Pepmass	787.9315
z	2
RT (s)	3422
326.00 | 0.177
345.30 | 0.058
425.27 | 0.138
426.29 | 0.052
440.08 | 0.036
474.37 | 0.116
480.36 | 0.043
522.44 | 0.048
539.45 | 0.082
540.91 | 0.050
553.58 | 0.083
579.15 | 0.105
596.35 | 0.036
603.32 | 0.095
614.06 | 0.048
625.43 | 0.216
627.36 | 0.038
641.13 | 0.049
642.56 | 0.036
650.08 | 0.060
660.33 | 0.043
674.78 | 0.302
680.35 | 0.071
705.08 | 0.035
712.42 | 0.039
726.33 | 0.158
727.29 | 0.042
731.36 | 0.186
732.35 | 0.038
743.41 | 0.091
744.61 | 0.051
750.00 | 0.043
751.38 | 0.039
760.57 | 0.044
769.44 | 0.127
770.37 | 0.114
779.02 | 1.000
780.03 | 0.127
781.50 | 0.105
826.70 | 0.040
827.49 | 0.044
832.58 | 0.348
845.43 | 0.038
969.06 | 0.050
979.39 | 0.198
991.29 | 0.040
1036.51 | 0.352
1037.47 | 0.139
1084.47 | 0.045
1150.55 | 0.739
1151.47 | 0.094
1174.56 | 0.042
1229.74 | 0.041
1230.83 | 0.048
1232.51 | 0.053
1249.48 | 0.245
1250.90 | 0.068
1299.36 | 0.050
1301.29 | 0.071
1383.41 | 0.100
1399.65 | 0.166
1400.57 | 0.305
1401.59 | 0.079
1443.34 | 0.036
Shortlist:
1) LLVVNGFTQEEAVR - confident
Mods: none
Elemental formula: C70H115N19O22
Mass error: +1.3 ppm
Peptide ends: one end was not made by the enzyme
Assignments: y3 345.30, y4 474.37, y5 603.32, y6 731.36, y7 832.58, y8 979.39, y9 1036.51, y10 1150.55, y11 1249.48, y11 2+ 625.43, y12 2+ 674.78, b3 326.00, b4 425.27, b5 539.45, b6 596.35, b7 743.41, b13 1400.57, y11-NH3 1232.51, b5-NH3 522.44, b6-NH3 579.15, b7-NH3 726.33, b8-NH3 827.49, b10-NH3 1084.47, precursor-H2O 2+ 779.02, b4 13C 426.29, b7-NH3 13C 727.29, y6 13C 732.35, b7 13C 744.61, y9 13C 1037.47, y10 13C 1151.47, b13 13C 1401.59

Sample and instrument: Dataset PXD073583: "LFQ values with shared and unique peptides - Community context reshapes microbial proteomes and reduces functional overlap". Recorded for this sample: medium: YCFA medium. Cleaved with trypsin. Fragmentation mode: CID. MS2 resolution: low (0.5 m/z tolerance).